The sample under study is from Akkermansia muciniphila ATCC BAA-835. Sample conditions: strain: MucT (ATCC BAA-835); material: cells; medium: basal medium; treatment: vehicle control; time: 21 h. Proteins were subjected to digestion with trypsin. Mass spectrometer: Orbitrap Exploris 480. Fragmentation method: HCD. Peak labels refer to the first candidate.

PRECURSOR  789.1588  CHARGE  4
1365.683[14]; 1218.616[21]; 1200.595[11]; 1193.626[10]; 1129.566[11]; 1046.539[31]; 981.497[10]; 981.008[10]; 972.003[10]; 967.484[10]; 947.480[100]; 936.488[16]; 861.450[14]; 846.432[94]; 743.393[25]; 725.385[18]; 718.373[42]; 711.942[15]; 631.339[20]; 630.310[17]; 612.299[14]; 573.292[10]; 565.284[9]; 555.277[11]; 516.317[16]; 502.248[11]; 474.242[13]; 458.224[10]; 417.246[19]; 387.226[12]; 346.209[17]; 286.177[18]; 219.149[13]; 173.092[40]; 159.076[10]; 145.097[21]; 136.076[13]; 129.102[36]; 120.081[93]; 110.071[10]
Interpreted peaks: 145.097 is y3²⁺, 346.209 is y4, 417.246 is y5, 516.317 is y6, 631.339 is y7, 718.373 is y8, 846.432 is y10, 947.480 is y11, 474.242 is y11²⁺, 1046.539 is y12, 1193.626 is y13, 1365.683 is y15, 173.092 is b2, 286.177 is b3, 387.226 is b4, 502.248 is b5, 573.292 is b6, 630.310 is b7, 743.393 is b8, 981.008 is b20²⁺, 1218.616 is b25²⁺, 129.102 is y1-H2O, 555.277 is b6-H2O, 612.299 is b7-H2O, 725.385 is b8-H2O, 936.488 is b19-H2O²⁺, 972.003 is b20-H2O²⁺, 159.076 is int. TG, 110.071 is H immonium, 120.081 is F immonium
Proposed peptide: TALTDAGLPDIGEHLVGQTAFVTGASDVAGAAK
Conf.: very high
Mods: none
Formula: C137H221N37O48
Calculated mass: 3152.5990 Da
Mass error: +2.3 ppm
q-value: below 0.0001
Residues the ladder does not order: T1-A2, P9-Q18, T19-A20, G24-A25, A31-K33